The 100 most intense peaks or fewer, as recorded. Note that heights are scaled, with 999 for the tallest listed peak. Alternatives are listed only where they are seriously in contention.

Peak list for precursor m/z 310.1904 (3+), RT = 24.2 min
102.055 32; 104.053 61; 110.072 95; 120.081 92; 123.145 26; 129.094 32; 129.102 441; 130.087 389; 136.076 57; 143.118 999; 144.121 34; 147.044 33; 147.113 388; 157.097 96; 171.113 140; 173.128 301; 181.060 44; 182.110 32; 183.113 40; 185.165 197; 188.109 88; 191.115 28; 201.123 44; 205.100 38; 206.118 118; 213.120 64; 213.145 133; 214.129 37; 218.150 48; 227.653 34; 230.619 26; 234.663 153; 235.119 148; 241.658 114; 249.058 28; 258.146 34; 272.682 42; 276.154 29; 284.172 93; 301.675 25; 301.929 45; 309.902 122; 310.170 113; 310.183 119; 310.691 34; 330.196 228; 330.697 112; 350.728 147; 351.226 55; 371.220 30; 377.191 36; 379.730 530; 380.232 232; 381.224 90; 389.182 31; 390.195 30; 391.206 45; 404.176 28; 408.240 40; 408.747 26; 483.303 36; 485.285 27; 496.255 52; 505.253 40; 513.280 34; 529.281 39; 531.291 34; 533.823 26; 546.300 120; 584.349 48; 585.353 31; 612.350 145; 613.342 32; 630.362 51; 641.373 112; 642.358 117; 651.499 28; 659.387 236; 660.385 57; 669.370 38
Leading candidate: GLVLRNEK
Confidence in the match: 0.99
Elemental formula: C40H73N13O12 | Precursor neutral mass: 927.549 Da
Fragment ions:
  147.113 y1
  276.154 y2
  390.195 y3
  546.300 y4
  659.387 y5
  330.196 y5^2
  379.730 y6^2
  171.113 b2
  129.102 y1-18
  130.087 y1-17
  258.146 y2-18
  641.373 y5-18
  642.358 y5-17
  371.220 y6-17^2
  143.118 a2
  483.303 internal VLRN
  513.280 internal LRNE
  102.055 imm E
  144.121 a2 iso1
  330.697 y5^2 iso1
  380.232 y6^2 iso1
  660.385 y5 iso1

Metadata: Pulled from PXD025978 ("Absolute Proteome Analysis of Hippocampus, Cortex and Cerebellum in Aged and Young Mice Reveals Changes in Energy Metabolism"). The biological material was derived from Mus musculus. The sample: strain: C57BL/10J; extract: SDS lysate, MED FASP LysC and trypsin digest. Digested with trypsin. Measured on Q Exactive HF (HCD).